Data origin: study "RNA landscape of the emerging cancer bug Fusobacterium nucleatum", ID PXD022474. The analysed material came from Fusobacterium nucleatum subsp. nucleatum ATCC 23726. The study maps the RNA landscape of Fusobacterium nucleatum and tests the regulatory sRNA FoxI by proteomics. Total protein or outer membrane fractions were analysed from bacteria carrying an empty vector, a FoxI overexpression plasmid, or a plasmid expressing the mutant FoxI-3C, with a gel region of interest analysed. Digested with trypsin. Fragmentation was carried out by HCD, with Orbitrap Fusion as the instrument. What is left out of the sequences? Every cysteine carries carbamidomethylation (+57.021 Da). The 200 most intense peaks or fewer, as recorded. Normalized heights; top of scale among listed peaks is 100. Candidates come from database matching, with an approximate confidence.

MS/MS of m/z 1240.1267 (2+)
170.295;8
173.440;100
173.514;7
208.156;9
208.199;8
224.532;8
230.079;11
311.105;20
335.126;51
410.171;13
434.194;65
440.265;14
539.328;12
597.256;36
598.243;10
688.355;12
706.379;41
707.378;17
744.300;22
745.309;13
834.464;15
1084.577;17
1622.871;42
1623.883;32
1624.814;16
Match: [Acetyl]-YEVYM[Oxidation]LPTLQVSYKPTDFVK, probability 40%; else something unlisted, probability 60%
Measured neutral mass: 2478.239 Da
Peaks accounted for:
311.105 int. YM[Oxidation]
335.126 b(2)
434.194 b(3)
597.256 b(4)
688.355 y(6)-H2O
706.379 y(6)
707.378 y(6) M+1
744.300 b(5)
745.309 b(5) M+1
834.464 y(7)
1084.577 y(9)
1622.871 y(14)
1623.883 y(14) M+1